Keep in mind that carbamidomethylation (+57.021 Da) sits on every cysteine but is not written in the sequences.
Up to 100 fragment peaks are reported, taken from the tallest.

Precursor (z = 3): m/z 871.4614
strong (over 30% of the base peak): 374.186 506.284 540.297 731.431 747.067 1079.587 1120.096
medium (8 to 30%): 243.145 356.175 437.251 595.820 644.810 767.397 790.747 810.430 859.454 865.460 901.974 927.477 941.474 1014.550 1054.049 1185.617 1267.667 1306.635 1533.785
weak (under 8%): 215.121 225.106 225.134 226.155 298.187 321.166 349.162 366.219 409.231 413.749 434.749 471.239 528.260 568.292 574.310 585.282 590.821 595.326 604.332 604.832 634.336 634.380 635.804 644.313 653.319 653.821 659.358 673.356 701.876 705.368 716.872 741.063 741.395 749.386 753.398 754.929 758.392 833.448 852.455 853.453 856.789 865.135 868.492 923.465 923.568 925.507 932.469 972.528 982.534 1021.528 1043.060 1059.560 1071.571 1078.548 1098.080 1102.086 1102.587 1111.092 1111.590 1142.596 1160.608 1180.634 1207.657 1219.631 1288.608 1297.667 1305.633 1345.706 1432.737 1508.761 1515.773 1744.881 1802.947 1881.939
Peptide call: GGKMPGGPKPGGGPGLSTPGGHPKPPHR (confidence 0.99)
Modified residues: none
Elemental formula: C114H182N38O31S
Backbone bonds with an ion: 22 of 27
Source protein: Splicing factor, proline- and glutamine-rich (SFPQ, P23246)
Residues: 209-236
Organism: Homo sapiens
Precursor neutral mass: 2611.362 Da
Peak labels: [(409.23, "y3"), (506.28, "y4"), (634.38, "y5"), (731.43, "y6"), (366.22, "y6^2"), (868.49, "y7"), (434.75, "y7^2"), (925.51, "y8"), (982.53, "y9"), (1079.59, "y10"), (540.30, "y10^2"), (1180.63, "y11"), (590.82, "y11^2"), (1267.67, "y12"), (634.34, "y12^2"), (853.45, "y18^2"), (1802.95, "y19"), (901.97, "y19^2"), (1014.55, "y21^2"), (1043.06, "y22^2"), (1071.57, "y23^2"), (1120.10, "y24^2"), (1185.62, "y25^2"), (790.75, "y25^3"), (833.45, "y26^3"), (852.46, "y27^3"), (243.15, "b3"), (374.19, "b4"), (471.24, "b5"), (528.26, "b6"), (585.28, "b7"), (810.43, "b9"), (1021.53, "b12"), (1078.55, "b13"), (1345.71, "b16"), (673.36, "b16^2"), (1432.74, "b17"), (716.87, "b17^2"), (1533.79, "b18"), (767.40, "b18^2"), (1744.88, "b21"), (1881.94, "b22"), (941.47, "b22^2"), (1054.05, "b24^2"), (1219.63, "b27^2"), (1111.09, "y24-18^2"), (1111.59, "y24-17^2"), (225.13, "b3-18"), (356.18, "b4-18"), (1515.77, "b18-18"), (758.39, "b18-18^2"), (932.47, "b22-18^2"), (1142.60, "b26-17^2"), (865.46, "precursor-18^3"), (226.16, "internal-PK"), (349.16, "internal-PGGH"), (437.25, "internal-PGGPK"), (574.31, "internal-PGGHPK")]

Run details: The material is from Homo sapiens. Sample conditions: strain: HEK293T; material: cells; treatment: control immunoprecipitation. Proteins were subjected to digestion with trypsin. Frag. method: HCD.